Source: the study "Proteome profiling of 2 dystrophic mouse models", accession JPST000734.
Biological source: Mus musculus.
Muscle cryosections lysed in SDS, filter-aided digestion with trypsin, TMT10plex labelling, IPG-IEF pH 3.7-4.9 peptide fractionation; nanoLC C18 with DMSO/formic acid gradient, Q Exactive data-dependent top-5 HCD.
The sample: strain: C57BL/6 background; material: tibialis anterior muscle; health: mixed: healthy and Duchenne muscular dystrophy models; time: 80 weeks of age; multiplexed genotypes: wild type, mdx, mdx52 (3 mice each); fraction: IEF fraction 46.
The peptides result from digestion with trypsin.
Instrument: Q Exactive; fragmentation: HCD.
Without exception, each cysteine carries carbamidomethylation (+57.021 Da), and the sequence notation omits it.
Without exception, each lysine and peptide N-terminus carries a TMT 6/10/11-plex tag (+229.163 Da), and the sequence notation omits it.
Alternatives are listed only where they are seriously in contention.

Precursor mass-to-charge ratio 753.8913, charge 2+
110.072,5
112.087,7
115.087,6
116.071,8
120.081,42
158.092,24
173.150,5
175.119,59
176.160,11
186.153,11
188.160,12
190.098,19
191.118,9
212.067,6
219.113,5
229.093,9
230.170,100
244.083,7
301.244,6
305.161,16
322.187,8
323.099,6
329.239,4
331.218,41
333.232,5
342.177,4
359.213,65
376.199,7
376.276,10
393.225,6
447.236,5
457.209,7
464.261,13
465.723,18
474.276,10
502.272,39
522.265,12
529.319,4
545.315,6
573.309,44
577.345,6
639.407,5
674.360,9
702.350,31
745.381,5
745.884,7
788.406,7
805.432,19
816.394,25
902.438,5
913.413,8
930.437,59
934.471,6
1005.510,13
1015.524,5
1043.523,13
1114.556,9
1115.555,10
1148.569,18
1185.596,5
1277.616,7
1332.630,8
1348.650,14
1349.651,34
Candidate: EE[Methyl]AENNLAAFR [90%]
Monoisotopic mass: 1505.7677 Da
From protein: Desmin (Des, P31001)
Location: 201-211
Protein's organism: Mus musculus
Annotated peaks: 175.119 (y1); 322.187 (y2); 393.225 (y3); 464.261 (y4); 577.345 (y5); 805.432 (y7); 934.471 (y8); 1005.510 (y9); 1148.569 (y10); 359.213 (b1); 502.272 (b2); 573.309 (b3); 702.350 (b4); 816.394 (b5); 930.437 (b6); 1043.523 (b7); 1114.556 (b8); 1185.596 (b9); 158.092 (y1-NH3); 305.161 (y2-NH3); 376.199 (y3-NH3); 447.236 (y4-NH3); 674.360 (y6-NH3); 788.406 (y7-NH3); 913.413 (b6-NH3); 331.218 (a1); 474.276 (a2); 545.315 (a3); 902.438 (a6); 1015.524 (a7); 745.381 (parent-NH3^2); 191.118 (internal-AF-CO); 219.113 (internal-AF); 229.093 (internal-NN); 342.177 (internal-NNL); 112.087 (imm. R-NH3); 120.081 (imm. F); 230.170 (tag ion); 745.884 (parent-NH3^2 iso1); 1115.555 (b8 iso1)